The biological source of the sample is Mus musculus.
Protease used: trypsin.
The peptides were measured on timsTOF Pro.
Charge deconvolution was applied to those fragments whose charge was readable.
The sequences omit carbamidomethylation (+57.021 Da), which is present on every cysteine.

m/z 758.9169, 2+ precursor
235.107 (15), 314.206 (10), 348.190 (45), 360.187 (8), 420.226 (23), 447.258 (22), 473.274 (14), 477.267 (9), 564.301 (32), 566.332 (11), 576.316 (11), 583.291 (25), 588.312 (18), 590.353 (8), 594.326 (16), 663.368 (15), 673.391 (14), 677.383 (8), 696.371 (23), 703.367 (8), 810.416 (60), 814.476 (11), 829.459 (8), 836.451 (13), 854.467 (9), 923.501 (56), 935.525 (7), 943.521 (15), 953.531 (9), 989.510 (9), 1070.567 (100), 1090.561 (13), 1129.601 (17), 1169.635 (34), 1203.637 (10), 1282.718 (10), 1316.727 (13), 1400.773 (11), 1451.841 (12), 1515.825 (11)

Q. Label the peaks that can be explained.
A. 420.226 = y(3), 583.291 = y(4), 696.371 = y(5), 810.416 = y(6), 923.501 = y(7), 1070.567 = y(8), 1169.635 = y(9), 1282.718 = y(10), 235.107 = b(2), 348.190 = b(3), 447.258 = b(4), 594.326 = b(5), 576.316 = b(5)-H2O, 566.332 = a(5)

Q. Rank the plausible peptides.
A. SFLVFINLYCIK, very strong, 99%

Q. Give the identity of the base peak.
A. At m/z 1070.567 the ion is y(8), which denotes the last 8 residues (FINLYCIK), charge 1+.

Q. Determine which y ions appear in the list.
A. y3, y4, y5, y6, y7, y8, y9 and y10.

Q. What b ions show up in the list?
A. b2, b3, b4 and b5.

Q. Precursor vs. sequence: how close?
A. +2.2 ppm, based on a calculated m/z of 758.9153.